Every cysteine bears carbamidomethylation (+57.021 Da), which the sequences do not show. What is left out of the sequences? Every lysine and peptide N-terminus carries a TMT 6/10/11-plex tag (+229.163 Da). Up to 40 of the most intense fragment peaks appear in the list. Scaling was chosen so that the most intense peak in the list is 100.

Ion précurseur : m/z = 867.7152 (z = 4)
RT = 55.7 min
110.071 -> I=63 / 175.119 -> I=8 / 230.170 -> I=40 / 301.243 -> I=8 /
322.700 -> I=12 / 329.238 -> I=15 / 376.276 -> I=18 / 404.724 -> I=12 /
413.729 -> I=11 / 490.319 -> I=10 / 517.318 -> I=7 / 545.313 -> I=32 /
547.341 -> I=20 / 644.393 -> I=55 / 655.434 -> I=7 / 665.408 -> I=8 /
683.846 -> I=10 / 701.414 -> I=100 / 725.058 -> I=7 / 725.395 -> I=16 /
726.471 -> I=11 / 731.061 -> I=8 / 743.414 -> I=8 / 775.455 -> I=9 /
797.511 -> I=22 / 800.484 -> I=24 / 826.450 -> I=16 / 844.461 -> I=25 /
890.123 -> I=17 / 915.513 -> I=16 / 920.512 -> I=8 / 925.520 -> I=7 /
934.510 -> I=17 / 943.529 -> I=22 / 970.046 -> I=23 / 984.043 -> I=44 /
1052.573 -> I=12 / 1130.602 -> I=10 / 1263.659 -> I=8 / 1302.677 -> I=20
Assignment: VSEPTTVPFDVRPGGVVHSFSQDVGPGNK, very high, 99%
Modified residues: only the fixed ones | Molecular formula: C149[13C]8H245N39[15N]2O47 | Theoretical neutral mass: 3466.8251 Da | Explained intensity: 80% | Bonds covered: 18 of 28 | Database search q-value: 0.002 | Source protein: Myeloid-derived growth factor (Mydgf, Q9CPT4) | Residues: 25-53 | Organism: Mus musculus | Measured neutral mass: 3466.832 Da
Fragment assignments: {"701.414": "y5", "110.071": "imm(H)", "644.393": "y4", "984.043": "b17++", "230.170": "whole tag", "545.313": "b3", "844.461": "b6", "800.484": "y6", "943.529": "b7", "1302.677": "b10", "547.341": "y3", "376.276": "y1", "890.123": "b23+++", "934.510": "b16++", "915.513": "y7", "826.450": "b6-H2O", "329.238": "b1", "1052.573": "b18++", "322.700": "y4++", "1130.602": "y9", "490.319": "y2", "301.243": "a1", "731.061": "b19+++", "743.414": "b5", "925.520": "b7-H2O", "517.318": "a3"}

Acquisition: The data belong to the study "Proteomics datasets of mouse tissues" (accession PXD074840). Sample source (organism): Mus musculus. The sample: strain: C57BL/6N; sex: male and female mixed in TMT set. Digestion was done with trypsin. Recorded with HCD fragmentation (instrument: Orbitrap Exploris 240).